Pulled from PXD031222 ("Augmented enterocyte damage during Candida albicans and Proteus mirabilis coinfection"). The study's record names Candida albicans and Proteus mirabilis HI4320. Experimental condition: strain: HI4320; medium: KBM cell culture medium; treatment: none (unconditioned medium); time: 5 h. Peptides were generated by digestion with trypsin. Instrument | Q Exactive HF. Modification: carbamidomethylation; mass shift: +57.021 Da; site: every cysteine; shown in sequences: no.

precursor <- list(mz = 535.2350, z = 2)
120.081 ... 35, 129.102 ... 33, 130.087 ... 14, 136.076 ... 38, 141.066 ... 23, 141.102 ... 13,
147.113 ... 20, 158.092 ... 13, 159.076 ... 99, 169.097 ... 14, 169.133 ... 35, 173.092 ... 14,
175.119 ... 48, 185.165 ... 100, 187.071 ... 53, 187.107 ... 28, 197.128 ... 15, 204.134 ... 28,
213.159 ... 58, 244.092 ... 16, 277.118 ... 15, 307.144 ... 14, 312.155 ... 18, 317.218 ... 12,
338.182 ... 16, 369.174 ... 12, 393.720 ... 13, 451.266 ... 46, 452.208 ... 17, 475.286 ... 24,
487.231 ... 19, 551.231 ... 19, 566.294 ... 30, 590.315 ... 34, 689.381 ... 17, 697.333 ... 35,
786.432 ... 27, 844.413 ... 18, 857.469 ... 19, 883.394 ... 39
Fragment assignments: 136.08 imm. Y | 158.09 y1-17 | 159.08 a2 | 175.12 y1 | 187.07 b2 | 244.09 b3 | 338.18 y2 | 451.27 y3 | 566.29 y4 | 697.33 y5 | 883.39 y7
Best hit: DAGEMDLYR (0.99)
PTMs: none
Monoisotopic mass: 1068.4546 Da
Error: +0.8 ppm
Explained intensity: 38%
Backbone bonds with an ion: 7 of 8
Protein: ATP-dependent RNA helicase DeaD (deaD, B4F2C5)
Organism: Proteus mirabilis
Observed mass: 1068.455 Da
Stretches of unproven order: D1-A2
Probable second peptide in the scan: IVAPVDGTIGK, charge 2, m/z 535.32; its peaks: 147.11 y1 | 204.13 y2 | 213.16 b2 | 317.22 y3 | 475.29 y5 | 590.32 y6 | 689.38 y7 | 786.43 y8 | 857.47 y9